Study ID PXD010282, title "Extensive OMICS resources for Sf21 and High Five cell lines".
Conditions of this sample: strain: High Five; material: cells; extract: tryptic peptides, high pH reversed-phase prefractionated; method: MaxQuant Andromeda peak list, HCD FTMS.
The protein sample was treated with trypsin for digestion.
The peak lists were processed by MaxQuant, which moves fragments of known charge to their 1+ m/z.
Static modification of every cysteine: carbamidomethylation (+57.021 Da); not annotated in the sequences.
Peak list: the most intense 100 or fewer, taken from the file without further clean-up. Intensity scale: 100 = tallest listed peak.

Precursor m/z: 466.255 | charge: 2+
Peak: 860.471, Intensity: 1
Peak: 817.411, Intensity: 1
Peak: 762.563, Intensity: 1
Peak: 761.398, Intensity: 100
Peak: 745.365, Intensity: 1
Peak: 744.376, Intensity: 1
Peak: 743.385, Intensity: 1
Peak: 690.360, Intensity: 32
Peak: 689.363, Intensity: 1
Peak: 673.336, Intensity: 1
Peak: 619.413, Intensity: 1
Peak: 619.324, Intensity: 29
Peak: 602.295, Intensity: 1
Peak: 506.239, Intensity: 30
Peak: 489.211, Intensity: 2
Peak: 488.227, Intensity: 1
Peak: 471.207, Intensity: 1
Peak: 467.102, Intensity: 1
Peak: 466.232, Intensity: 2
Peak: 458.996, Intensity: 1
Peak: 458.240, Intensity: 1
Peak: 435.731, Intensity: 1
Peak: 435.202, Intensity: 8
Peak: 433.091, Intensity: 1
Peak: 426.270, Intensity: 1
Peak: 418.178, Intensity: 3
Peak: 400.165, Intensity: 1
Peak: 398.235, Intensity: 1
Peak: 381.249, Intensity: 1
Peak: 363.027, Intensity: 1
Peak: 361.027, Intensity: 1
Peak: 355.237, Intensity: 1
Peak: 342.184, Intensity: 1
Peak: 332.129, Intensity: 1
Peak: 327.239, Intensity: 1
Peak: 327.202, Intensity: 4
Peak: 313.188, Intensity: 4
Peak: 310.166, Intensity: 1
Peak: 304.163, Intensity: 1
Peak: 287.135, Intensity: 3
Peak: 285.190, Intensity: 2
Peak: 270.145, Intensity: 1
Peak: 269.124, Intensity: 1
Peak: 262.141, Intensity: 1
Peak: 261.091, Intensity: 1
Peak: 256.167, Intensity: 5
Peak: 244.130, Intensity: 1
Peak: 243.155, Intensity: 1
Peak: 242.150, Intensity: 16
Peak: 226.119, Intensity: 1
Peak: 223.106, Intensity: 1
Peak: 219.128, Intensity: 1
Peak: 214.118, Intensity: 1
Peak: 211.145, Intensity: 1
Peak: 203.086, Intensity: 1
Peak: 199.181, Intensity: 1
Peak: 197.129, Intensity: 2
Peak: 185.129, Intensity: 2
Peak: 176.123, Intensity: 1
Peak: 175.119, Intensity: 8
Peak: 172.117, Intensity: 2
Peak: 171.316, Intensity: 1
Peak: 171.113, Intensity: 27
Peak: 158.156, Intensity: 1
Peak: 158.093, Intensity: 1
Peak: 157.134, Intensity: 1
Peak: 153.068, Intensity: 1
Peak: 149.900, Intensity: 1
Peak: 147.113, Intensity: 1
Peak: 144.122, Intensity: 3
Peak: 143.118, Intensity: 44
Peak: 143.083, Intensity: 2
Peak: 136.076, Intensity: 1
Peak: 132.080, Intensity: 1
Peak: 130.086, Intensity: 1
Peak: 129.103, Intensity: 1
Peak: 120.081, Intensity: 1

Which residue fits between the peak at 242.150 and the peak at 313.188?
The spacing comes out at 71.038. That corresponds to alanine (A), residue mass 71.037.

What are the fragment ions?
y1: 175.119
y2: 304.163
y3: 435.202
y4: 506.239
y5: 619.324
y5++: 310.166
y6: 690.360
y7: 761.398
y8: 860.471
b2: 171.113
b3: 242.150
b4: 313.188
b5: 426.270
y1-NH3: 158.093
y2-NH3: 287.135
y3-NH3: 418.178
y4-H2O: 488.227
y4-NH3: 489.211
y5-NH3: 602.295
y6-NH3: 673.336
y7-H2O: 743.385
y7-NH3: 744.376
a2: 143.118
a4: 285.190
int. AA: 143.083
int. AL-CO: 157.134
int. AL: 185.129
int. AM: 203.086
int. AAL: 256.167
int. ME: 261.091
int. AALA: 327.202
int. AME: 332.129
int. VAAL: 355.237
a2 M+1: 144.122
b2 M+1: 172.117
y1 M+1: 176.123
b3 M+1: 243.155

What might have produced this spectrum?
  AVAALAMER (prob. 0.99)